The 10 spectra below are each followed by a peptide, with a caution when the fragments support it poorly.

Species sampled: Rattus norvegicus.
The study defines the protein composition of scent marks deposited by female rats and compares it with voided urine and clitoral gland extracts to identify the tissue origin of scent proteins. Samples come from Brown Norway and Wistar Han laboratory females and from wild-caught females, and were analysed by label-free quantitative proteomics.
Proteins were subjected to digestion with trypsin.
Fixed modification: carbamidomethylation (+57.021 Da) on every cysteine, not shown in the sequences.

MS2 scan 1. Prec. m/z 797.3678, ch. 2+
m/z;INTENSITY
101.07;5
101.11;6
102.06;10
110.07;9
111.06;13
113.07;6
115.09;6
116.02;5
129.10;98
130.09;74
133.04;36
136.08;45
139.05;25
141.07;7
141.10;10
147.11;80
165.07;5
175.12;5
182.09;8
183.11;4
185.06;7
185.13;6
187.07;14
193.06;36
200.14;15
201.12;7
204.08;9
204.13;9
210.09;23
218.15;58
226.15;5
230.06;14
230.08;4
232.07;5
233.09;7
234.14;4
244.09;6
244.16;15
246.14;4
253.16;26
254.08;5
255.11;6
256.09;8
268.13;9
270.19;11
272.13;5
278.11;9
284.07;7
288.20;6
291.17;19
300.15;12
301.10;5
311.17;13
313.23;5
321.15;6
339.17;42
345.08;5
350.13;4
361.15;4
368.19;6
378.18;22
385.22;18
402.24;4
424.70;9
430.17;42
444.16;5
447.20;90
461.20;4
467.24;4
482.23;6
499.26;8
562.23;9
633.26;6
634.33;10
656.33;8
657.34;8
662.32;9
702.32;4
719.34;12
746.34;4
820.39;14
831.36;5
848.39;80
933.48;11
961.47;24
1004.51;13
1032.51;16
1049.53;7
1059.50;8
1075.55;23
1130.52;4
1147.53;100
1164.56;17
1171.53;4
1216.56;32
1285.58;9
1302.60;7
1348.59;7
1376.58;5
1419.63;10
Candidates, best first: no confident match

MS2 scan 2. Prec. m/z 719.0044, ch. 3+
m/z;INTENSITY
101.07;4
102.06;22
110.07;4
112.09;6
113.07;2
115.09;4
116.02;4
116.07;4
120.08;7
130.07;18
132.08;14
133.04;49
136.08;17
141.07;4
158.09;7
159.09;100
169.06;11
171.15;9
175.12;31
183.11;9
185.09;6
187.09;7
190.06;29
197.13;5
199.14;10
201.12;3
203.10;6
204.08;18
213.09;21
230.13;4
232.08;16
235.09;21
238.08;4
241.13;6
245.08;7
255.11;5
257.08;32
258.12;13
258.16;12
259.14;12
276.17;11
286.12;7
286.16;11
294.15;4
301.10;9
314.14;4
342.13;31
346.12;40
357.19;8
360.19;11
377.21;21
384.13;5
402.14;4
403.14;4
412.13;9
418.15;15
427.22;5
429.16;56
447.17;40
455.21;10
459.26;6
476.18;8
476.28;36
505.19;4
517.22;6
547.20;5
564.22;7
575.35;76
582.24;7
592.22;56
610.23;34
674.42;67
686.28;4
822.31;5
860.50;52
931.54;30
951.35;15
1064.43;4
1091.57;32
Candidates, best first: no confident match

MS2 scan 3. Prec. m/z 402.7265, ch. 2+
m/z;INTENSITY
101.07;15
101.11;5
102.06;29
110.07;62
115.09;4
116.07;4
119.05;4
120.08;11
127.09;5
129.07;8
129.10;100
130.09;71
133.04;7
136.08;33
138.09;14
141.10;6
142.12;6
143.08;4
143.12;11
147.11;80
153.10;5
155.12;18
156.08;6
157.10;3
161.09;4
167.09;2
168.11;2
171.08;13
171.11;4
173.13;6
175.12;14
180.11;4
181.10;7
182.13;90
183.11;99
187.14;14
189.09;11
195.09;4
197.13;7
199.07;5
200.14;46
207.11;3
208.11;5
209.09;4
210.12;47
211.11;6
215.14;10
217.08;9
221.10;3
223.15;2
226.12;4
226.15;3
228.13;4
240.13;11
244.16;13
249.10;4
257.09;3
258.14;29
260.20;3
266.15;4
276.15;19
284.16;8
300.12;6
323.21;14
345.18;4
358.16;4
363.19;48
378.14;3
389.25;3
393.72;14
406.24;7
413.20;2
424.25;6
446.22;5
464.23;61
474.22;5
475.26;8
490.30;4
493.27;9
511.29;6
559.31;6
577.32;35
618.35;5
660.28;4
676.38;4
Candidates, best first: {"QVLTSEK": "98%"}
Calculated mass: 803.4389 Da
Protein match: Complement C3 (C3, P01026)
Residues: 68-74
Matched peaks: 129.10 y1-H2O+, 147.11 y1+, 130.09 y1-NH3+, 464.23 y4+, 363.19 y3+, 210.12 b2-H2O+, 200.14 a2+, 577.32 y5+, 102.06 imm(E), 258.14 y2-H2O+, 276.15 y2+, 101.07 a1+, 393.72 precursor-H2O++, 323.21 b3-H2O+, 559.31 y5-H2O+, 211.11 b2-NH3+, 424.25 b4-H2O+, 511.29 b5-H2O+, 446.22 y4-H2O+, 101.11 imm(K), 228.13 b2+, 345.18 y3-H2O+, 676.38 y6+

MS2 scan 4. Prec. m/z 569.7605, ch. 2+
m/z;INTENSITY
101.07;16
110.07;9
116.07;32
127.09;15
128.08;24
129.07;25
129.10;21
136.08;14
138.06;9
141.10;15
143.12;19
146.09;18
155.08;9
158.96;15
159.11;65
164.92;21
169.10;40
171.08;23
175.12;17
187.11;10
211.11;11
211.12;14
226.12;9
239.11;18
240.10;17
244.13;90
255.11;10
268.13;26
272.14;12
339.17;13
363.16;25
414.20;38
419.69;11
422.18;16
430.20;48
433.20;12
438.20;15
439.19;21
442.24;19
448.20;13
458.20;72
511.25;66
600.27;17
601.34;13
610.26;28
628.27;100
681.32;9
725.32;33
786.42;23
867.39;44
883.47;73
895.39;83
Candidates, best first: unidentified

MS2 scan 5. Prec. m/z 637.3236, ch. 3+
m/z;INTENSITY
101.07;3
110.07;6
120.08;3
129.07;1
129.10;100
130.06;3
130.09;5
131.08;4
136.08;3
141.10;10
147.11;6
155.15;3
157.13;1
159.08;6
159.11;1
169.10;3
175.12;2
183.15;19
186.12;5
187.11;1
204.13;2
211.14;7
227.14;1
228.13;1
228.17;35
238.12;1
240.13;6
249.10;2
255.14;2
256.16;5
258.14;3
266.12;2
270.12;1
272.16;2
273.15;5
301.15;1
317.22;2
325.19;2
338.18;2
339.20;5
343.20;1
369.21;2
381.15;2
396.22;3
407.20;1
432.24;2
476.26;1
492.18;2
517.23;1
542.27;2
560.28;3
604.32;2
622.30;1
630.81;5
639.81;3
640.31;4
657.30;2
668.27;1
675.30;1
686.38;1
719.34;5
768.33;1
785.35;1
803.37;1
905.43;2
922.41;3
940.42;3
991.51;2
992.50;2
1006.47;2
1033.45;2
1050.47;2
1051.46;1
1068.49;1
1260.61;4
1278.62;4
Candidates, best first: not identified

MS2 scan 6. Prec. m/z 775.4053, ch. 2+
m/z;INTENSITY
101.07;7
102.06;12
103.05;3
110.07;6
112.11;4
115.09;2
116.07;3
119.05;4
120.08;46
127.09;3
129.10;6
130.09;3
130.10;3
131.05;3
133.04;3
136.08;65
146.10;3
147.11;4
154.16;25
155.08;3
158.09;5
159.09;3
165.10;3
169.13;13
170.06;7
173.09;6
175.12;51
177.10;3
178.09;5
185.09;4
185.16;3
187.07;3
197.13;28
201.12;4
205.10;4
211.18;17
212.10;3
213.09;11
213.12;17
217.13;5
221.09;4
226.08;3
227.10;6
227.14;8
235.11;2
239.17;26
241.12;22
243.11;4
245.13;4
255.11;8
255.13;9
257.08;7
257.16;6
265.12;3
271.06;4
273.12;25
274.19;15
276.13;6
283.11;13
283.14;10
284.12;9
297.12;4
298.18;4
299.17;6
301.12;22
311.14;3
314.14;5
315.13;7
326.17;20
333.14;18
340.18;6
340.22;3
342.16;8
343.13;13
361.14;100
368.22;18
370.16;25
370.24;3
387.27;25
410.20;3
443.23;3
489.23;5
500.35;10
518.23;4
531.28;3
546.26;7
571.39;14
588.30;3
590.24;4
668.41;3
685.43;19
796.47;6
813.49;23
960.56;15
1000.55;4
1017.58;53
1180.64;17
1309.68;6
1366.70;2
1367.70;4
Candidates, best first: no peptide assigned

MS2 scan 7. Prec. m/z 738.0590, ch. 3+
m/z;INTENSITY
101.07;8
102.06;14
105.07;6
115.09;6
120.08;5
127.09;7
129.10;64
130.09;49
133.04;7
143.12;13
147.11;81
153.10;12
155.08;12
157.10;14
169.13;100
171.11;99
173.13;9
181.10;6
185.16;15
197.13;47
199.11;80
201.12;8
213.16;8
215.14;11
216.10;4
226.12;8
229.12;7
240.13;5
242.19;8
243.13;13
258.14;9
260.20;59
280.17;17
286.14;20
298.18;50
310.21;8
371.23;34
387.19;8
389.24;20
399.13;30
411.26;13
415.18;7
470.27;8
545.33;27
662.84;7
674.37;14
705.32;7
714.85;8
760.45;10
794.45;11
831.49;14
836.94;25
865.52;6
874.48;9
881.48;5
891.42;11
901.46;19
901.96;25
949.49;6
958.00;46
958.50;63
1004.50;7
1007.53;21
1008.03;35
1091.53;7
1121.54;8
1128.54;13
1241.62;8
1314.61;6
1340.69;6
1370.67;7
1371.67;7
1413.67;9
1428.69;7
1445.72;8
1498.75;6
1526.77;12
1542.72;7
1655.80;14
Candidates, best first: no confident match

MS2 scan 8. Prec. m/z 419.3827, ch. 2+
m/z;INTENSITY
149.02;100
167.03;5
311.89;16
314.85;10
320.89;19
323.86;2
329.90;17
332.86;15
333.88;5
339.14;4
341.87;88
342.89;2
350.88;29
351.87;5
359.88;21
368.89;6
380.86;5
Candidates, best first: unassigned

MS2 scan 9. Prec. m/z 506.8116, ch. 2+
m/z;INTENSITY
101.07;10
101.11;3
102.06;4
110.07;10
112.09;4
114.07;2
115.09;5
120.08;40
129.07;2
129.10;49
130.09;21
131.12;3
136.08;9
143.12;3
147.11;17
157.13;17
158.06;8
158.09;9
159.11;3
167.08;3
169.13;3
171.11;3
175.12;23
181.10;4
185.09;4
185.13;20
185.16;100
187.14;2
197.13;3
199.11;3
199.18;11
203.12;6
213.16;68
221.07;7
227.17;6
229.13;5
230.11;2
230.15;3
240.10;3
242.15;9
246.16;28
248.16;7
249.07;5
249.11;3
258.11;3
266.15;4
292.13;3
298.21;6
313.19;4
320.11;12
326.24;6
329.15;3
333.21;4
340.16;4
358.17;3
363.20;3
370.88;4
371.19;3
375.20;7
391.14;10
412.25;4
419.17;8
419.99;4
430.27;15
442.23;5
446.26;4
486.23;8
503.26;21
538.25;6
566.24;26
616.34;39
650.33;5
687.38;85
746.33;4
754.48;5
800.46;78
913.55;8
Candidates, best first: {"VLLELAGAAR": "55%", "none of these": "45%"}
Matched peaks: 185.16 a2+, 687.38 y7+, 800.46 y8+, 213.16 b2+, 246.16 y2+, 175.12 y1+, 185.13 internal LA, 157.13 internal LA-CO, 199.18 internal LL-CO, 101.07 internal AG-CO, 158.09 y1-NH3+, 242.15 internal LAG, 913.55 y9+, 227.17 internal LL, 326.24 b3+, 229.13 y2-NH3+, 313.19 internal LAGA, 112.09 imm(R-NH3), 102.06 imm(E), 371.19 internal ELAG, 129.07 internal AG

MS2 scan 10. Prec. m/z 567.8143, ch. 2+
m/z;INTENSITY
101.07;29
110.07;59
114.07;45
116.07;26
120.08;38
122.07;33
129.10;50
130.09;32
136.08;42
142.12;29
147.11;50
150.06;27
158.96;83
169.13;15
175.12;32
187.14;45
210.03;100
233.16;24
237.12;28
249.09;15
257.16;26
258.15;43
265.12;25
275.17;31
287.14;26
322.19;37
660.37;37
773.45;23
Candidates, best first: unidentified